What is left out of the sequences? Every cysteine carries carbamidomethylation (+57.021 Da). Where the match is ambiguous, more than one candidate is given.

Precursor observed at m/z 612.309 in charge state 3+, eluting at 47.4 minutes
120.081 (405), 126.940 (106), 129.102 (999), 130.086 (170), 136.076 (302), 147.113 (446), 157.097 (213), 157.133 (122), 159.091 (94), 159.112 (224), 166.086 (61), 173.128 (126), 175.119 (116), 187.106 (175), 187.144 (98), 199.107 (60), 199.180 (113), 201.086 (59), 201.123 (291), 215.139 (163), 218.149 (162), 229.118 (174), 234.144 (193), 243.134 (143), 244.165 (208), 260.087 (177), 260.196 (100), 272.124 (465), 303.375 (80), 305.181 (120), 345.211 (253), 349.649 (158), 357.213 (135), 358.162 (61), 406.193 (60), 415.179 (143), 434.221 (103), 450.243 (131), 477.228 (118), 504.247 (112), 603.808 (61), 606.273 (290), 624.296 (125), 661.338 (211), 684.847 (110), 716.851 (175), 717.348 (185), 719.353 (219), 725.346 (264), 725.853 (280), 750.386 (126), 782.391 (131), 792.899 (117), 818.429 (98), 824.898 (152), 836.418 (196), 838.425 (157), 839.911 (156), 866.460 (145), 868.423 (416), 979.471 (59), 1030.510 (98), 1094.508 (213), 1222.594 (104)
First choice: VGDIEVKDLM[+15.9949]IGDEASK
Match confidence: 99%
Mods: oxidation on M10
Elemental formula: C77H131N19O30S
Calculated monoisotopic mass: 1833.9030 Da
Intensity explained: 59%
Backbone bonds with an ion: 14 of 16
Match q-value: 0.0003
Protein: Actin-related protein 2-B (actr2-b, A0A2B4RKT5)
Precursor neutral mass: 1833.905 Da
Peak annotations:
120.081 405 ?
126.940 106 ?
129.102 999 a2
130.086 170 y1-NH3
136.076 302 ?
147.113 446 y1
157.097 213 b2
157.133 122 ?
159.091 94 ?
159.112 224 ?
166.086 61 ?
173.128 126 ?
175.119 116 ?
187.106 175 ?
187.144 98 ?
199.107 60 ?
199.180 113 ?
201.086 59 internal EA
201.123 291 internal DI-CO
215.139 163 internal IE-CO
218.149 162 ?
229.118 174 internal DI
234.144 193 y2
243.134 143 internal IE
244.165 208 ?
260.087 177 ?
260.196 100 ?
272.124 465 b3
303.375 80 ?
305.181 120 y3
345.211 253 ?
349.649 158 ?
357.213 135 internal EVK
358.162 61 internal DIE
406.193 60 ?
415.179 143 internal GDIE
434.221 103 y4
450.243 131 ?
477.228 118 ?
504.247 112 internal KDLM[+15.9949]
603.808 61 ?
606.273 290 y6
624.296 125 ?
661.338 211 y12++
684.847 110 ?
716.851 175 y13-H2O++
717.348 185 y13-NH3++
719.353 219 y7
725.346 264 ?
725.853 280 y13++
750.386 126 ?
782.391 131 y14++
792.899 117 ?
818.429 98 ?
824.898 152 ?
836.418 196 y16-CH4SO++
838.425 157 b8-H2O
839.911 156 y15++
866.460 145 ?
868.423 416 y16++
979.471 59 y9
1030.510 98 ?
1094.508 213 y10
1222.594 104 y11

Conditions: The sample is from Stylophora pistillata. The study asks how two pocilloporid corals, Stylophora pistillata and Pocillopora damicornis, adjust their proteomes to ocean acidification. Colonies were kept for about two months in seawater at control (~480 ppm), moderate (~940 ppm) or high (~2800 ppm) pCO2, and whole-body tissue was analysed by label-free quantitative proteomics with three or more replicates per species and treatment. Sample conditions: material: whole body tissue; treatment: seawater pCO2 ~940 ppm; time: 62 days; medium: seawater at 28 C; method: Q Exactive HF, label-free. Peptides were generated by digestion with trypsin. The method of fragmentation was HCD.